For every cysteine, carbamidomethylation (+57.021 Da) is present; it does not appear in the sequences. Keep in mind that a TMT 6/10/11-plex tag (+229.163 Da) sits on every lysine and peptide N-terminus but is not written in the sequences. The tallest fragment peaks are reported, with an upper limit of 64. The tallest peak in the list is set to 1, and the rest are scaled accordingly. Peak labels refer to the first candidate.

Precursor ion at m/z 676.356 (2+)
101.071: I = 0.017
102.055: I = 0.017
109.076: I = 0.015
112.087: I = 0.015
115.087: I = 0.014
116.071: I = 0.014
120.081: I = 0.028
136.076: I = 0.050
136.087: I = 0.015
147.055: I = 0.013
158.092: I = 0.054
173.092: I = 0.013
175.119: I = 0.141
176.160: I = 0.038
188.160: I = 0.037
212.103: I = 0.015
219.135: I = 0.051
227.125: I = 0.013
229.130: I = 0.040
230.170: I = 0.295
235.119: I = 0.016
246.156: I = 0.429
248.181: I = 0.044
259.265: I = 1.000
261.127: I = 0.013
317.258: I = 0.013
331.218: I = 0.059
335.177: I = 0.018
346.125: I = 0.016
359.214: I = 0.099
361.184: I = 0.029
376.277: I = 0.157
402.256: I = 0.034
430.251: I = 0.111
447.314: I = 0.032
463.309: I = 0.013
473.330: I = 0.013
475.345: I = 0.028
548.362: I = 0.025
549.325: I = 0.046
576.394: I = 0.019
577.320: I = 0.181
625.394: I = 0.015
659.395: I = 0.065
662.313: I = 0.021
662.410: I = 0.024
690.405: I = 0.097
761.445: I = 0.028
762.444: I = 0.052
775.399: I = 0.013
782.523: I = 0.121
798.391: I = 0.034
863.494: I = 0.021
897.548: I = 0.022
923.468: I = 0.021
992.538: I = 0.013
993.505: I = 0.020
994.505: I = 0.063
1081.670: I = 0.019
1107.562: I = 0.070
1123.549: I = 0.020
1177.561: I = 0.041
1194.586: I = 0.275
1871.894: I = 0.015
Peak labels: y1 +R at 175.119, y2 +A at 246.156, y3 +D at 361.184, y6 +ATE at 662.313, y7 +I at 775.399, y9 +AF at 993.505, b1 +E at 359.214, b2 +A at 430.251, b3 +F at 577.320, b4 +I at 690.405, b5 +A at 761.445, y1-NH3 at 158.092, y2-NH3 at 229.130, a1 at 331.218, a2 at 402.256, a3 at 549.325, a4 at 662.410, internal-TED at 346.125, immonium E at 102.055, immonium R-NH3 at 112.087, immonium F at 120.081, intact tag at 230.170
Ranked matches:
  EAFIATEDAR (confidence 99%)
PTMs: only the fixed ones; Calculated mass: 1350.6982 Da; Matched intensity: 41%; Cleavages seen: 8 of 9; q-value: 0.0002; Taxon: Bacillus subtilis; Observed mass: 1350.697 Da; Residues the ladder does not order: T6-E7

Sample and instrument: The sample derives from Bacillus subtilis PY79. Experimental condition: strain: PY79; material: mature spores; extract: high pH reversed-phase peptide fraction; fraction: 1. The digesting enzyme was trypsin. Instrument used: Orbitrap Fusion.